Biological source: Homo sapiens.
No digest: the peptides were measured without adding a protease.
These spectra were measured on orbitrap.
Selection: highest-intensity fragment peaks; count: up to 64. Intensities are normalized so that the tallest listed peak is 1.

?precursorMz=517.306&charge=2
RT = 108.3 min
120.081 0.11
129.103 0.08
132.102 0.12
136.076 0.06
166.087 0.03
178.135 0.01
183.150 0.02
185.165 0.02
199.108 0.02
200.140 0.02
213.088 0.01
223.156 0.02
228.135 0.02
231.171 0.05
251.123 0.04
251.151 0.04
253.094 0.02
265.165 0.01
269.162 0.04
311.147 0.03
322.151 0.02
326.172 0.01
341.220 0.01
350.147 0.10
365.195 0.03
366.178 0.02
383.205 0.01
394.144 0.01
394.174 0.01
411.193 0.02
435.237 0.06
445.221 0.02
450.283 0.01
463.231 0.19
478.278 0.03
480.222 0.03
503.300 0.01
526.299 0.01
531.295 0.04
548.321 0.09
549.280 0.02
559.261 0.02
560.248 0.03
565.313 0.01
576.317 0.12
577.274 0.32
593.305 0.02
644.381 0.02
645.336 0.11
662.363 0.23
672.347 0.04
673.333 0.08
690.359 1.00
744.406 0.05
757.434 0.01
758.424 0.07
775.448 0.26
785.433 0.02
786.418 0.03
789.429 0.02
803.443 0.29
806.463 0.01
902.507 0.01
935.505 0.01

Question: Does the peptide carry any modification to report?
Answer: No reportable modification.

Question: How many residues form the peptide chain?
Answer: The peptide is 9 residues long.

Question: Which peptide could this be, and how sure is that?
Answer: LPDHINIVL
Probability: 0.99

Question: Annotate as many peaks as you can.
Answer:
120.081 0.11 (?)
129.103 0.08 (?)
132.102 0.12 (y1)
136.076 0.06 (?)
166.087 0.03 (?)
178.135 0.01 (?)
183.150 0.02 (a2)
185.165 0.02 (?)
199.108 0.02 (?)
200.140 0.02 (internal-IN-28)
213.088 0.01 (internal-PD)
223.156 0.02 (internal-HI-28)
228.135 0.02 (internal-IN)
231.171 0.05 (y2)
251.123 0.04 (?)
251.151 0.04 (internal-HI)
253.094 0.02 (internal-DH)
265.165 0.01 (?)
269.162 0.04 (?)
311.147 0.03 (?)
322.151 0.02 (?)
326.172 0.01 (b3)
341.220 0.01 (internal-INI)
350.147 0.10 (internal-PDH)
365.195 0.03 (internal-HIN)
366.178 0.02 (internal-DHI)
383.205 0.01 (?)
394.144 0.01 (?)
394.174 0.01 (?)
411.193 0.02 (?)
435.237 0.06 (a4)
445.221 0.02 (b4-18)
450.283 0.01 (?)
463.231 0.19 (b4)
478.278 0.03 (internal-HINI)
480.222 0.03 (internal-DHIN)
503.300 0.01 (?)
526.299 0.01 (?)
531.295 0.04 (?)
548.321 0.09 (a5)
549.280 0.02 (?)
559.261 0.02 (?)
560.248 0.03 (?)
565.313 0.01 (?)
576.317 0.12 (b5)
577.274 0.32 (internal-PDHIN)
593.305 0.02 (?)
644.381 0.02 (?)
645.336 0.11 (?)
662.363 0.23 (a6)
672.347 0.04 (b6-18)
673.333 0.08 (b6-17)
690.359 1.00 (b6)
744.406 0.05 (?)
757.434 0.01 (?)
758.424 0.07 (?)
775.448 0.26 (a7)
785.433 0.02 (b7-18)
786.418 0.03 (b7-17)
789.429 0.02 (?)
803.443 0.29 (b7)
806.463 0.01 (?)
902.507 0.01 (b8)
935.505 0.01 (?)

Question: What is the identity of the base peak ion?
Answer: It is b6 at m/z 690.359: the first 6 residues (LPDHIN), charge 1+.

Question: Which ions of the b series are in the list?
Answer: b3, b4, b5, b6, b7 and b8.

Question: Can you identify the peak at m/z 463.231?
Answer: m/z 463.231: b4, the first 4 residues (LPDH), charge 1+.

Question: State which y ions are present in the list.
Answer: y1 and y2.